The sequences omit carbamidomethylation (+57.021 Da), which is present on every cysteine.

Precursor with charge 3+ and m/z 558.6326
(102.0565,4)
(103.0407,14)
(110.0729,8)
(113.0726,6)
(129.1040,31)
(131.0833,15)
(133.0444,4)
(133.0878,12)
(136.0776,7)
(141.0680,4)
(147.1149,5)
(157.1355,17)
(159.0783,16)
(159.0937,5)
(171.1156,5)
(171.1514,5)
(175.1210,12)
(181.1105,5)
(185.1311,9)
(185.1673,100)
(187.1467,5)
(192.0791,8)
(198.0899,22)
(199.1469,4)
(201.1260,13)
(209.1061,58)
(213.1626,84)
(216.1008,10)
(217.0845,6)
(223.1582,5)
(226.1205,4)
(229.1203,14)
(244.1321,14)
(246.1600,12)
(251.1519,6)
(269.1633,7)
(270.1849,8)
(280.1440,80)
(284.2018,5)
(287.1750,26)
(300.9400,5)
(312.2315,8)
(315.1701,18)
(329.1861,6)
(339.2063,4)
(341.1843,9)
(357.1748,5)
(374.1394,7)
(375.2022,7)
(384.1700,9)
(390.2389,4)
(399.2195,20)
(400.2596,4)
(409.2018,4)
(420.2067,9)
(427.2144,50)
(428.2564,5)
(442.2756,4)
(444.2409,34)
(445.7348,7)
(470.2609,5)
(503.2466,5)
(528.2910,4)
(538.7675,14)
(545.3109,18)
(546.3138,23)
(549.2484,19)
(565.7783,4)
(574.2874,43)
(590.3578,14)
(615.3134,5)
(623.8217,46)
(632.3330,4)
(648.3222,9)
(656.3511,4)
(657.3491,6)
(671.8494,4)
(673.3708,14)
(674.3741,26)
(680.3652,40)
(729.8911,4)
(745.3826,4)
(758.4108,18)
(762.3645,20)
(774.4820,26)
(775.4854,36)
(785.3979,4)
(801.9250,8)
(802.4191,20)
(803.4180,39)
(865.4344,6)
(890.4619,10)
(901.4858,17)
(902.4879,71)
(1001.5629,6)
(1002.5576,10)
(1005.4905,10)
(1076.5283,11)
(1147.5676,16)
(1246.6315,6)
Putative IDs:
1) ASGVIVAADKNVEMNR	firm, 99%
Mods: none
Molecular formula: C69H120N22O24S
Calculated mass: 1672.8567 Da
Mass error: +11.5 ppm
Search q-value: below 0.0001
Precursor neutral mass: 1672.876 Da
Stretches of unproven order: M14-N15
What each peak is: 102.0565 (Imm-E), 131.0833 (a2), 141.0680 (b2-H2O), 159.0783 (b2), 175.1210 (y1), 198.0899 (b3-H2O), 216.1008 (b3), 226.1205 (int(SGV-H2O)), 244.1321 (int(SGV)), 270.1849 (int(GVI)), 284.2018 (int(IVA)), 287.1750 (a4), 315.1701 (b4), 400.2596 (a5), 420.2067 (y3), 428.2564 (b5), 445.7348 (y7^2+), 503.2466 (y8^2+), 538.7675 (y9^2+), 549.2484 (y4), 565.7783 (y10-NH3^2+), 574.2874 (y10^2+), 615.3134 (y11-NH3^2+), 623.8217 (y11^2+), 648.3222 (y5), 671.8494 (y12-NH3^2+), 680.3652 (y12^2+), 758.4108 (y14^2+), 762.3645 (y6), 801.9250 (y15^2+), 890.4619 (y7), 1005.4905 (y8), 1076.5283 (y9), 1147.5676 (y10), 1246.6315 (y11)
Further peaks fit a co-eluting peptide: IVVEQGIEAR, 2+, precursor 557.33. Ions: 213.1626 (b2), 246.1600 (y2), 312.2315 (b3), 375.2022 (y3), 545.3109 (y5), 673.3708 (y6), 802.4191 (y7), 901.4858 (y8)

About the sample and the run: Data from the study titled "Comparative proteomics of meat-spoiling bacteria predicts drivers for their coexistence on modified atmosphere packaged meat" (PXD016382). Experimental condition: material: bacterial cells; medium: meat simulation medium; time: exponential growth phase. The proteins underwent trypsin digestion. Mass spectrometer: Q Exactive HF-X. Fragmentation method: HCD.